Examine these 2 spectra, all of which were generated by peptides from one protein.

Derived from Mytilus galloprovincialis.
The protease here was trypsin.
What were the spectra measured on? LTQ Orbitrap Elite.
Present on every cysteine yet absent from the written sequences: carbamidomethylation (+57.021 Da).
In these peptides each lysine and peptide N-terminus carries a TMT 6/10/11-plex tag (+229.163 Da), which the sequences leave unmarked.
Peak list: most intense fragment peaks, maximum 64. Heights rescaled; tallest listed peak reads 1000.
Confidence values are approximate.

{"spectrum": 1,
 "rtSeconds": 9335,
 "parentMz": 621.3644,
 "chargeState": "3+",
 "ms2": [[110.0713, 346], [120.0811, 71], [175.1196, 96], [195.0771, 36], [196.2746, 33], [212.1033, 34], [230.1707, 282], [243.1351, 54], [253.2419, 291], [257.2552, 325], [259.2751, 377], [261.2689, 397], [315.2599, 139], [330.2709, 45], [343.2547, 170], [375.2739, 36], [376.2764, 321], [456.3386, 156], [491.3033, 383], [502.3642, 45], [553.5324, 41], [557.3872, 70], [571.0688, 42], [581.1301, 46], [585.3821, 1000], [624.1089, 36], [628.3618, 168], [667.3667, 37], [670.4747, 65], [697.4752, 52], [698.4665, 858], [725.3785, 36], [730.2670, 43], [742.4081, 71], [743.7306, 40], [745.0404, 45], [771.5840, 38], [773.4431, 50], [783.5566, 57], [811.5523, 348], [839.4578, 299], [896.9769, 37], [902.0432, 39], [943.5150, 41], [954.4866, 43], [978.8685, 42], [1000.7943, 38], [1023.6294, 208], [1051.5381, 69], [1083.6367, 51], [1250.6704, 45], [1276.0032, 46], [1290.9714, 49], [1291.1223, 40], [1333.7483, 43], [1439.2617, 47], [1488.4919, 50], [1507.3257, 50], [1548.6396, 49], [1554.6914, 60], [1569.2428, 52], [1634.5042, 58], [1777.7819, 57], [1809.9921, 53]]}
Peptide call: LLELLPDPNHDK (confidence 99%)
Annotation: 585.3821 [b3+] | 698.4665 [b4+] | 491.3033 [y2+] | 811.5523 [b5+] | 110.0713 [Imm-H] | 376.2764 [y1+] | 839.4578 [y5+] | 230.1707 [whole tag] | 1023.6294 [b7+] | 343.2547 [b1+] | 628.3618 [y3+] | 456.3386 [b2+] | 315.2599 [a1+] | 742.4081 [y4+] | 557.3872 [a3+] | 1051.5381 [y7+] | 670.4747 [a4+] | 783.5566 [a5+] | 243.1351 [internal LE] | 954.4866 [y6+] | 725.3785 [y4-NH3+] | 212.1033 [internal PN]

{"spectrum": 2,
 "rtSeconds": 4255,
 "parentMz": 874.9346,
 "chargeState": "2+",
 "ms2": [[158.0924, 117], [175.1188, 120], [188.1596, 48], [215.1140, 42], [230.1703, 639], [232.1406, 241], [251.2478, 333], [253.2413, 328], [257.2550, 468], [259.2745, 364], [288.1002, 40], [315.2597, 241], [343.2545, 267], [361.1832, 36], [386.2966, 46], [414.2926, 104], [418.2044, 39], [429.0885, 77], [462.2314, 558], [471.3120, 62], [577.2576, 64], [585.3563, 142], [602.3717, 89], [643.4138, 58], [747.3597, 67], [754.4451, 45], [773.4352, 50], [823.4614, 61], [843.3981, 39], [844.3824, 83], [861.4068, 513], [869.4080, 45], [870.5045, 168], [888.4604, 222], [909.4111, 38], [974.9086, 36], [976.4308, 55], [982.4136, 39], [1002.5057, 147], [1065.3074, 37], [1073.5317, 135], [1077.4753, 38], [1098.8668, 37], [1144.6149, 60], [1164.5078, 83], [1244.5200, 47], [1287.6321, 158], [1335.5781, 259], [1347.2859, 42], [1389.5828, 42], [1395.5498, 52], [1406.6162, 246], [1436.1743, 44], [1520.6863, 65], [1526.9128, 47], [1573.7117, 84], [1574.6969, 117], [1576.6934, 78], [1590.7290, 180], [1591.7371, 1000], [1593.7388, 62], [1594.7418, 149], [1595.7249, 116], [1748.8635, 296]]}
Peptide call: LAGNSTDNAVDTEGR (confidence 99%)
Annotation: 230.1703 [whole tag] | 462.2314 [y4+] | 861.4068 [y8+] | 1748.8635 [parent+] | 343.2545 [b1+] | 1335.5781 [y13+] | 1406.6162 [y14+] | 232.1406 [y2+] | 315.2597 [a1+] | 888.4604 [b7+] | 1287.6321 [b11+] | 1002.5057 [b8+] | 585.3563 [b4+] | 1073.5317 [b9+] | 175.1188 [y1+] | 158.0924 [y1-NH3+] | 414.2926 [b2+] | 844.3824 [y8-NH3+] | 1164.5078 [y11+] | 747.3597 [y7+] | 577.2576 [y5+] | 471.3120 [b3+] | 976.4308 [y9+] | 773.4352 [b6+] | 386.2966 [a2+] | 215.1140 [y2-NH3+] | 1389.5828 [y14-NH3+] | 843.3981 [y8-H2O+] | 1077.4753 [y10+] | 361.1832 [y3+]

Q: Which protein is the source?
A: BRO1 domain-containing protein (MGAL_10B054977, A0A8B6FYY2).

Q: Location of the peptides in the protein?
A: LLELLPDPNHDK (43-54), LAGNSTDNAVDTEGR (163-177).

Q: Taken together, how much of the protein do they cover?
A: 6% of the protein: 27 of 419 residues.